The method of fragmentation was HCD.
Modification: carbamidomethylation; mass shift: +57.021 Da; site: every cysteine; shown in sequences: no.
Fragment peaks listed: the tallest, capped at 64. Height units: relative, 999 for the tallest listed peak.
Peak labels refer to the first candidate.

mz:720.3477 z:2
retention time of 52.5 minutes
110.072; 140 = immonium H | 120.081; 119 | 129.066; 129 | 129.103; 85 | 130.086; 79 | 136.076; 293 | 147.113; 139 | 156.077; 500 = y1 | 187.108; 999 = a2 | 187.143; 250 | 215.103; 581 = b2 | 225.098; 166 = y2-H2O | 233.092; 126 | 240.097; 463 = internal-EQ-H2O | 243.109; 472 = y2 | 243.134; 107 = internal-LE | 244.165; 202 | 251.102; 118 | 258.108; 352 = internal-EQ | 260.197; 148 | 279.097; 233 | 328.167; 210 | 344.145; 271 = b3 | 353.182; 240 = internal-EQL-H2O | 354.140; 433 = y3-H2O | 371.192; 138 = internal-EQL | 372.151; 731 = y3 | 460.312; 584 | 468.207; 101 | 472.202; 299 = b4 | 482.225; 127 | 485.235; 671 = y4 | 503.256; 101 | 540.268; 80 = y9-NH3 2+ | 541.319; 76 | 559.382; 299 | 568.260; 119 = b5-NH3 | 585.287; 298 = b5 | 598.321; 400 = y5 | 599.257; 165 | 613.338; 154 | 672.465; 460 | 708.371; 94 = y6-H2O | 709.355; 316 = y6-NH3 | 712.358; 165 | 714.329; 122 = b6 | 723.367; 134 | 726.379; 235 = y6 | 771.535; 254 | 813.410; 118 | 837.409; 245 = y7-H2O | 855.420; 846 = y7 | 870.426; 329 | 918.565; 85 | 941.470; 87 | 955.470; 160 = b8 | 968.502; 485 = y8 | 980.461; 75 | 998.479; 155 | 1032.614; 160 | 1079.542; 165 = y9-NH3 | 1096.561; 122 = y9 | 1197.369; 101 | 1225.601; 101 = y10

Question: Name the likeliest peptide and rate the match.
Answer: DVEQLEQLIESH (confidence 0.90)
Likely interfering peptide: YDENM[Oxidation]VLVSLLK/2 at m/z 720.37, with 147.11 y1, 260.20 y2, 279.10 b2, 460.31 y4, 559.38 y5, 672.47 y6, 771.54 y7, 918.57 y8, 1032.61 y9